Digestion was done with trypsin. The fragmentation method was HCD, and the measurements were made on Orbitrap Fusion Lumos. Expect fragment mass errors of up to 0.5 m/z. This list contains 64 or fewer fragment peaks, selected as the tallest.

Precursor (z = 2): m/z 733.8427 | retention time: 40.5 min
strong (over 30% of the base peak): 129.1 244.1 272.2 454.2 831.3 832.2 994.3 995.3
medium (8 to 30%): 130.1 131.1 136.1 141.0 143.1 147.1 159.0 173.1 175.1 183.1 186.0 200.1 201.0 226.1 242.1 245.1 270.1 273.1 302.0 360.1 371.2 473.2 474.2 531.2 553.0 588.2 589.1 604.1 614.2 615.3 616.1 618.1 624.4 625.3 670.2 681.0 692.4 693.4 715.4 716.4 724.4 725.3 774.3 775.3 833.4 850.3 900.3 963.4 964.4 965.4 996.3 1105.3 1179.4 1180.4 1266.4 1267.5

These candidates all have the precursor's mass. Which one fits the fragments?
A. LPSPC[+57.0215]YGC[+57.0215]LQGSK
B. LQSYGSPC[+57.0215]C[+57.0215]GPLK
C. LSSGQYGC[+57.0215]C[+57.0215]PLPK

C
A count of matched b and y ions gives 3 for A, 3 for B and 12 for C.

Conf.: 0.99
Marked peaks: y1-H2O at 129.1; Imm-Y at 136.1; y1 at 147.1; a2 at 173.1; b2-H2O at 183.1; b2 at 201.0; y2-H2O at 226.1; y2 at 244.1; b3-H2O at 270.1; y4 at 454.2; b5 at 473.2; y5 at 614.2; b6-H2O at 618.1; y6 at 774.3; y7 at 831.3; y7 M+1 at 832.2; y8 at 994.3; y8 M+1 at 995.3; y10 at 1179.4; y10 M+1 at 1180.4; y11 at 1266.4; y11 M+1 at 1267.5